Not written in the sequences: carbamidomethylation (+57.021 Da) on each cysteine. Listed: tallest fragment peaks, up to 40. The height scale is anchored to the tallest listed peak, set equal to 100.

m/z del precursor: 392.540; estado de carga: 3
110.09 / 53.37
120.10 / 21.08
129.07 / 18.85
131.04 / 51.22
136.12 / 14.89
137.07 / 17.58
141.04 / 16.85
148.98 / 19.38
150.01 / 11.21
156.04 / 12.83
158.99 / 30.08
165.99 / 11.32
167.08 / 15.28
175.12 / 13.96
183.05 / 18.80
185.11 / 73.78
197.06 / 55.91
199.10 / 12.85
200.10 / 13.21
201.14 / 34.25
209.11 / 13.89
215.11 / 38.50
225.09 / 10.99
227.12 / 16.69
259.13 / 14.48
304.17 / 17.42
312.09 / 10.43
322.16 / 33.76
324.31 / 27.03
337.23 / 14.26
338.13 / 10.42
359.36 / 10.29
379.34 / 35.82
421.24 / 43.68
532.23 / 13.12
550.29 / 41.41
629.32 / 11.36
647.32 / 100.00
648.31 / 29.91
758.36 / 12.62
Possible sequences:
1. ELSAQPEVHR(+10.01)	almost certain
Monoisotopic mass: 1174.5970 Da; Bonds covered: 6 of 9; Neutral mass: 1174.598 Da; Order not shown by the fragments: E1-A4
Peaks accounted for: 185.11 y1 +R(+10.01) | 322.16 y2 +H | 421.24 y3 +V | 550.29 y4 +E | 647.32 y5 +P | 324.31 y5(2+) | 259.13 y6(3+) +Q | 167.08 y1-18 | 304.17 y2-18 | 532.23 y4-18 | 629.32 y5-18 | 758.36 y6-17 | 225.09 b2-18 | 215.11 a2 | 312.09 y8(3+) or b3-18 | 110.09 imm. H | 648.31 y5 isotope

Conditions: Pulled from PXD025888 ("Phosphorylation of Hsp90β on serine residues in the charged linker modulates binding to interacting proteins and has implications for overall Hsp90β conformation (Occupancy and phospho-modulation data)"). The sample was obtained from Homo sapiens. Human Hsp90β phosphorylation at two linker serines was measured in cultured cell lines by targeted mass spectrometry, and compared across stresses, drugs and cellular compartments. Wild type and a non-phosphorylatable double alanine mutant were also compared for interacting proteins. MS/MS acquired on Orbitrap Fusion. Fragments were measured at unit resolution, so match them within 0.5 m/z.